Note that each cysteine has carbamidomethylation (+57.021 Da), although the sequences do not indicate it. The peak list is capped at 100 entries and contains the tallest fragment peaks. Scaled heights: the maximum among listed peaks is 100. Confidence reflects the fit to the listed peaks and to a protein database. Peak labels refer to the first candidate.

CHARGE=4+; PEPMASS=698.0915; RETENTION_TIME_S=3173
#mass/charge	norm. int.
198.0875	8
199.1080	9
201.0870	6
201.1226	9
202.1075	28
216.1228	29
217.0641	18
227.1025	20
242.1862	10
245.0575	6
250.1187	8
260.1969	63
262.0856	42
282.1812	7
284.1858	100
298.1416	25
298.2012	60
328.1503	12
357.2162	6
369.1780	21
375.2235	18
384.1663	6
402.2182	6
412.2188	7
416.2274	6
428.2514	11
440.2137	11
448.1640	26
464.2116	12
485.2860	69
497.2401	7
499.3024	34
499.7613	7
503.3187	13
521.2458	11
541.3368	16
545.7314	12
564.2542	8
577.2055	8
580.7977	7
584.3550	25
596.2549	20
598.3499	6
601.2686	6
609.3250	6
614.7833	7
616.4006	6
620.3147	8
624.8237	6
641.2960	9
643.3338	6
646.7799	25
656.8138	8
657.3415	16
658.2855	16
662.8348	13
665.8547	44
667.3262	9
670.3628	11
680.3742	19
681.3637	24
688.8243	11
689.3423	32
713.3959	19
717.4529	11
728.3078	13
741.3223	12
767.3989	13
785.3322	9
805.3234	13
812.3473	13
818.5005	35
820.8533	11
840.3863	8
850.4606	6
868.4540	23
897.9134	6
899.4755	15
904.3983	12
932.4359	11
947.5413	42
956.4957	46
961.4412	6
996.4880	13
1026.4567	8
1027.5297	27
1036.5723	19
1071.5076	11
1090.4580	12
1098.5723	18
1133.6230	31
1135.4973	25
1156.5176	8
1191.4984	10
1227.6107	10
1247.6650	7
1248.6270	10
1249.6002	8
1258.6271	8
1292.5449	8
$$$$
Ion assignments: 464.2116 y4, 601.2686 y5, 658.2855 y6, 805.3234 y7, 904.3983 y8, 1090.4580 y10, 545.7314 y10²⁺, 1191.4984 y11, 596.2549 y11²⁺, 1292.5449 y12, 646.7799 y12²⁺, 728.3078 y13²⁺, 785.3322 y14²⁺, 820.8533 y15²⁺, 961.4412 y18²⁺, 641.2960 y18³⁺, 242.1862 b2, 357.2162 b3, 541.3368 b5, 1036.5723 b10, 850.4606 b16²⁺, 741.3223 y7-CH4SO, 1026.4567 y10-CH4SO, 564.2542 y11-CH4SO²⁺, 614.7833 y12-CH4SO²⁺, 812.3473 y15-NH3²⁺
Putative peptide: LKDIAPETPAIANYTTGEVM[Oxidation]GHSSDR (99%)
Chemical formula: C118H189N33O43S; Error: +1.1 ppm; Bond coverage: 16 of 25; Protein's organism: Ectocarpus siliculosus
Probably co-isolated: APEAAGWEPVNVR (2+, m/z 698.36): 298.1416 b3, 369.1780 b4, 440.2137 b5, 584.3550 y5, 713.3959 y6, 899.4755 y7, 956.4957 y8, 1027.5297 y9, 1098.5723 y10, 1227.6107 y11

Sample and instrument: The sample was taken from Ectocarpus siliculosus. The study surveys histone post-translational modifications in the brown alga Ectocarpus by mass spectrometry of gel-purified histones. It combines this census with ChIP-seq and RNA-seq of sporophyte and gametophyte generations to relate histone marks to generation-biased gene expression. The deposited runs are identification runs. Experimental condition: strain: Ec32; material: histones from isolated nuclei; extract: acid-extracted histones, SDS-PAGE gel band, protease digest. Peptides were generated by digestion with trypsin. Instrument used: Q Exactive HF-X. Fragmentation used: HCD.